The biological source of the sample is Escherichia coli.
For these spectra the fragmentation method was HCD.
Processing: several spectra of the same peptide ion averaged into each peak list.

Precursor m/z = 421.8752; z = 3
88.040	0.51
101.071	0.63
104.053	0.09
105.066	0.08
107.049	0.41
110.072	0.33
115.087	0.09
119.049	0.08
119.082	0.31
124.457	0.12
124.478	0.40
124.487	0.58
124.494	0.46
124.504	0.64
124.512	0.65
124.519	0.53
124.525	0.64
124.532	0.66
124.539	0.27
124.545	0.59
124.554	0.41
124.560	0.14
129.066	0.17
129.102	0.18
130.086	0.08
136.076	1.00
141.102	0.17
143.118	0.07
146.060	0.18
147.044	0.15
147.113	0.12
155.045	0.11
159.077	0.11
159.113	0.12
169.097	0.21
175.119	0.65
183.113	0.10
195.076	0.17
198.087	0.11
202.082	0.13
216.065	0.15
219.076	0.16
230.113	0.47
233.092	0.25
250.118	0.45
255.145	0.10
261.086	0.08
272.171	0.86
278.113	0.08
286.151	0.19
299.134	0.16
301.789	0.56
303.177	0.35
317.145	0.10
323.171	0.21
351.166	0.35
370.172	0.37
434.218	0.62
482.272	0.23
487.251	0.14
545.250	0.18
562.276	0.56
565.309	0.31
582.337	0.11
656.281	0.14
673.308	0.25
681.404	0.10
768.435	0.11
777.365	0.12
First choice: TQSAVSQQMQR
Conf.: 0.99
Mods: none
Elemental formula: C49H86N18O19S
Calculated mass: 1262.6037 Da
Source protein: Probable HTH-type transcriptional regulator LrhA (lrhA, P36771)
Order not shown by the fragments: T1-Q2, A4-V5, S6-Q7
Peak identities:
  101.071 Imm-Q
  104.053 Imm-M
  175.119 y1
  230.113 b2
  286.151 y2-NH3
  299.134 b3-H2O
  303.177 y2
  317.145 b3
  370.172 b4-H2O
  434.218 y3
  487.251 b5
  545.250 y4-NH3
  562.276 y4
  673.308 y5-NH3
  777.365 y6